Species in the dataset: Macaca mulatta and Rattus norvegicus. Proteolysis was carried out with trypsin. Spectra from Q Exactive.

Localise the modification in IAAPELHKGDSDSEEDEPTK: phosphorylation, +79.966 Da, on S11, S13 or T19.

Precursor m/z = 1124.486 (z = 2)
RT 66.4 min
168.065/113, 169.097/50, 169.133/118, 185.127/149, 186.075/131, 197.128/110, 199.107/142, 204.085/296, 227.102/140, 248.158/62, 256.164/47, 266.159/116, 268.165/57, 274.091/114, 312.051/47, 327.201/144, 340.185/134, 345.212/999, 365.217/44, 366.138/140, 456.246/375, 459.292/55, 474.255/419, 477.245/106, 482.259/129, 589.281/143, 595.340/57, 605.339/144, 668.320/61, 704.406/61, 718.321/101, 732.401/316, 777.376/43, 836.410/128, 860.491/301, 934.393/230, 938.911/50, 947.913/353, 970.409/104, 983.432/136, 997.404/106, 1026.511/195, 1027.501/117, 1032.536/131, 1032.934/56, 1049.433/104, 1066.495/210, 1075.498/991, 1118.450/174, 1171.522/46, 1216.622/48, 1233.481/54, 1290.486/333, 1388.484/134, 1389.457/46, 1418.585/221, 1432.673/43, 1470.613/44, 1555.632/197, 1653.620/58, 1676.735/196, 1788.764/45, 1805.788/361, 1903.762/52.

Modified at S11: IAAPELHKGDS(ph)DSEEDEPTK. y8 at 934.393 and y9 at 1049.433 will fit S11 but will not fit S13. Placement on S11 fits y3 at 345.212, y4 at 474.255 and y8 at 934.393; placement on T19 does not.

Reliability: 0.99
Labelled peaks:
  169.10 int(AP)
  185.13 b2
  199.11 int(PT)
  227.10 int(PE)
  248.16 y2
  256.16 b3
  266.16 int(HK)
  327.20 y3-H2O
  340.19 int(PEL)
  345.21 y3
  456.25 y4-H2O
  474.26 y4
  477.25 int(PELH)
  482.26 b5
  589.28 y5
  595.34 b6
  605.34 int(PELHK)
  704.41 a7
  718.32 y6
  732.40 b7
  860.49 b8
  934.39 y8
  947.91 y17-H3PO4^2+
  983.43 y18-H3PO4^2+
  1032.54 b10
  1049.43 y9
  1075.50 parent-H3PO4^2+
  1118.45 y10-H3PO4
  1233.48 y11-H3PO4
  1290.49 y12-H3PO4
  1388.48 y12
  1418.59 y13-H3PO4
  1432.67 b14-H3PO4
  1555.63 y14-H3PO4
  1653.62 y14
  1676.74 b16-H3PO4
  1805.79 b17-H3PO4
  1903.76 b17